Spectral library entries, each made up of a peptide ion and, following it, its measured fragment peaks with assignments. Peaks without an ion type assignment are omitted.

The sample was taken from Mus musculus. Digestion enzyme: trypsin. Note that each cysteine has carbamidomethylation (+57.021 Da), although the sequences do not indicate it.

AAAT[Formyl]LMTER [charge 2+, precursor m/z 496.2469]
[
115.087 (int. 81) a2
143.081 (int. 100) b2
158.092 (int. 5) y1-NH3
173.092 (int. 14) int. AT[Formyl]-CO
175.119 (int. 45) y1
201.087 (int. 12) int. AT[Formyl]
214.118 (int. 12) b3
287.134 (int. 6) y2-NH3
304.161 (int. 5) y2
388.184 (int. 7) y3-NH3
405.209 (int. 24) y3
536.250 (int. 66) y4
649.332 (int. 42) y5
760.363 (int. 36) y6-H2O
778.375 (int. 34) y6
849.411 (int. 74) y7
920.446 (int. 11) y8
]
Posterior probability: 0.90